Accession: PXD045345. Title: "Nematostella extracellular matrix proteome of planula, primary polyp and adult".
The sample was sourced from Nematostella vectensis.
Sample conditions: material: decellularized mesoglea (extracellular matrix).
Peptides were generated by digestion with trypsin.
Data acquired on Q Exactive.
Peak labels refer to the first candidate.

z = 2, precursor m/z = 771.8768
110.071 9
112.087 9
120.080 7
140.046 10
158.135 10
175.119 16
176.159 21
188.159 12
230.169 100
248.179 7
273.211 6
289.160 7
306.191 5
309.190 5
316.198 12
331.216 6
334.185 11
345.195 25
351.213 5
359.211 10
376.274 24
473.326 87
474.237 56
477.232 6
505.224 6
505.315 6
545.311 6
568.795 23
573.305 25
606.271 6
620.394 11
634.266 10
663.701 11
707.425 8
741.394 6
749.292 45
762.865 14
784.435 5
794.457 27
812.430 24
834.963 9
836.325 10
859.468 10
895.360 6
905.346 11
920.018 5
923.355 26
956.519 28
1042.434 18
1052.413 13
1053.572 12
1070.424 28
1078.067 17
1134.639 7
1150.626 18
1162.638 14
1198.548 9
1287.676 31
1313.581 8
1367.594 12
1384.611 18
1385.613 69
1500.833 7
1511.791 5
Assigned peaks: 376.274 y1 | 473.326 y2 | 620.394 y3 | 707.425 y4 | 794.457 y5 | 1198.548 y8 | 345.195 b1 | 505.224 b2 | 634.266 b3 | 749.292 b4 | 836.325 b5 | 923.355 b6 | 1070.424 b7 | 905.346 b6-H2O | 1052.413 b7-H2O | 477.232 a2 | 606.271 a3 | 895.360 a6 | 1042.434 a7 | 762.865 precursor-H2O++ | 120.080 immonium F | 230.169 intact tag
Possible sequences:
- (+229.16)-DC(+57.02)EDSSFPK(+229.16) (confident)
Elemental formula: C60[13C]8H105N13[15N]2O23S | Calculated mass: 1541.7438 Da | Precursor error: -3.0 ppm | Intensity explained: 45% | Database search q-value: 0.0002 | From protein: Gelsolin-like domain-containing protein (NEMVEDRAFT_v1g158484, A7RGV0) | Neutral mass: 1541.739 Da